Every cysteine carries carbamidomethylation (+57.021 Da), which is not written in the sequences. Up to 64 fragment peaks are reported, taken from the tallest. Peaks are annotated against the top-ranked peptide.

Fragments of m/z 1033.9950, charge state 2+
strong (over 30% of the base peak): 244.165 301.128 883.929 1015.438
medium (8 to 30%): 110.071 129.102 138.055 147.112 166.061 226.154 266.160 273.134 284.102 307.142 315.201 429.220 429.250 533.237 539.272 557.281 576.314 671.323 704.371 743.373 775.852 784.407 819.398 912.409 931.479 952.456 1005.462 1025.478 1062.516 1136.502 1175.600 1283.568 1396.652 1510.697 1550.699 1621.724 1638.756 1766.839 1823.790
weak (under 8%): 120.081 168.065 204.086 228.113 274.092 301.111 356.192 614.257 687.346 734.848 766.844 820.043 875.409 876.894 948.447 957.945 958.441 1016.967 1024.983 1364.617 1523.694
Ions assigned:
147.112	y1 +K
244.165	y2 +P
315.201	y3 +A
576.314	y5 +FN
704.371	y6 +Q
819.398	y7 +D
948.447	y8 +E
1005.462	y9 +G
1136.502	y10 +M
1283.568	y11 +F
1396.652	y12 +L
1510.697	y13 +N
1766.839	y15 +KQ
883.929	y15²⁺
952.456	y16²⁺ +H
301.128	b2 +YH
429.220	b3 +K
557.281	b4 +Q
671.323	b5 +N
784.407	b6 +L
931.479	b7 +F
1062.516	b8 +M
876.894	b14²⁺
912.409	b15²⁺ +A
129.102	y1-H2O
226.154	y2-H2O
687.346	y6-NH3
875.409	y15-NH3²⁺
539.272	b4-H2O
273.134	a2
1024.983	prec-H2O²⁺
1025.478	prec-NH3²⁺
266.160	internal-HK
356.192	internal-QNL
110.071	immonium H
120.081	immonium F
ID: YHKQNLFMGEDQFNAPK [0.99]
Monoisotopic mass: 2065.9680 Da; Precursor mass error: +3.6 ppm; Matched intensity: 70%; Cleavages seen: 15 of 16; Species: Equus caballus; Precursor neutral mass: 2065.975 Da; Order taken from the database: F13-N14

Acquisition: The sample was sourced from Equus caballus. Conditions of this sample: material: pregnant mare serum gonadotropin product; product: company D. Proteolysis was carried out with trypsin. Acquisition was done on Q Exactive.